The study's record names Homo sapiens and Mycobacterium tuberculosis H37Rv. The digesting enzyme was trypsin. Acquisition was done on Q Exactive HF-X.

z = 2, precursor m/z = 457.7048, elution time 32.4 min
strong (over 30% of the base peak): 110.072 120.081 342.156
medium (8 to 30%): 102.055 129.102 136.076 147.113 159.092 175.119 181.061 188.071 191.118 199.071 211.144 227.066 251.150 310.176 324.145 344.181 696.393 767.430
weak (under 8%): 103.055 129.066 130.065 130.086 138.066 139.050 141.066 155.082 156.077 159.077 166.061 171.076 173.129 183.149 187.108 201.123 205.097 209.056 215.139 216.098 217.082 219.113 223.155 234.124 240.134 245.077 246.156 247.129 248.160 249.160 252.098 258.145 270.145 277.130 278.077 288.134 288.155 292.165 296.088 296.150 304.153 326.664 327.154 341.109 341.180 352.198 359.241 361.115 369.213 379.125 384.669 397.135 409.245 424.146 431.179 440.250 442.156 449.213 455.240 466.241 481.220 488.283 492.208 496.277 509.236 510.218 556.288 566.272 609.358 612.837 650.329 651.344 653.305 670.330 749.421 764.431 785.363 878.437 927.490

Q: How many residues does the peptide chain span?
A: Number of residues: 7.

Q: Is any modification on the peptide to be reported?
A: No, none.

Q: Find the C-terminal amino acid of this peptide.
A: It is tryptophan (W).

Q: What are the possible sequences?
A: EDNTIHW [confident]

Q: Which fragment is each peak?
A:
102.06 → a1
110.07 → H immonium
159.09 → W immonium
205.10 → y1
217.08 → a2
227.07 → b2-18
245.08 → b2
324.15 → y2-18
326.66 → y5-18^2
327.15 → y5-17^2
341.11 → b3-18
342.16 → y2
352.20 → TIH internal
384.67 → y6-17^2
442.16 → b4-18
455.24 → y3
466.24 → NTIH internal
556.29 → y4
653.31 → y5-17
670.33 → y5
785.36 → y6

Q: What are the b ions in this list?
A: b2.

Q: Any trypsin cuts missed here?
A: The peptide contains none.

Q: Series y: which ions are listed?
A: y1, y2, y3, y4, y5 and y6.

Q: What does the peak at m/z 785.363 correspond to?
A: The annotation at m/z 785.363 is y6, which stands for the last 6 residues (DNTIHW), charge 1+.